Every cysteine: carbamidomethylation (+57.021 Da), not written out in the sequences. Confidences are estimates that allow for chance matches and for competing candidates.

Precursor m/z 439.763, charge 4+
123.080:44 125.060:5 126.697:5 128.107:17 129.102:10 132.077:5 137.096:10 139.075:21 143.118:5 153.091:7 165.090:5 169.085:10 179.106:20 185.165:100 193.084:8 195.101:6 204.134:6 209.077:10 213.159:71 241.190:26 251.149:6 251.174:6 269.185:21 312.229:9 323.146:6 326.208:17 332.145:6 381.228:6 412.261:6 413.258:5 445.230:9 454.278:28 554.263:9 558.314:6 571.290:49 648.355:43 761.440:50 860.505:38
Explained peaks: {"y2 +GK": 204.134, "y4 +HL": 454.278, "y6 +GH": 648.355, "y7 +L": 761.440, "y7 2+": 381.228, "y8 +V": 860.505, "b2 +[Acetyl]-LL": 269.185, "b3 +G": 326.208, "b5 +NM": 571.290, "y1-H2O": 129.102, "b2-H2O": 251.174, "b5-NH3": 554.263, "a1": 128.107, "a2": 241.190, "int IV-CO": 185.165, "int IV": 213.159, "int HL": 251.149, "int VIV": 312.229, "int GHH": 332.145, "int LGHH": 445.230}
Peptide: [Acetyl]-LLGNMIVIVLGHHLGK
Certainty: likely, 80%
Other candidates: nothing close

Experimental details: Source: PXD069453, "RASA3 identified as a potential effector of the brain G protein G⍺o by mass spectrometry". The sample was obtained from Mus musculus. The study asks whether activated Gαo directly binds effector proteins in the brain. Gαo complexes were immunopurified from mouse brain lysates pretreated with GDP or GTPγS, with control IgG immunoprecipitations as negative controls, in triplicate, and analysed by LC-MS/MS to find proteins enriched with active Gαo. Sample details: material: whole brain lysate immunoprecipitate; treatment: control IgG IP; extract: gel plug in-gel tryptic digest. Protease used: trypsin. The mass spectrometer was Q Exactive Plus.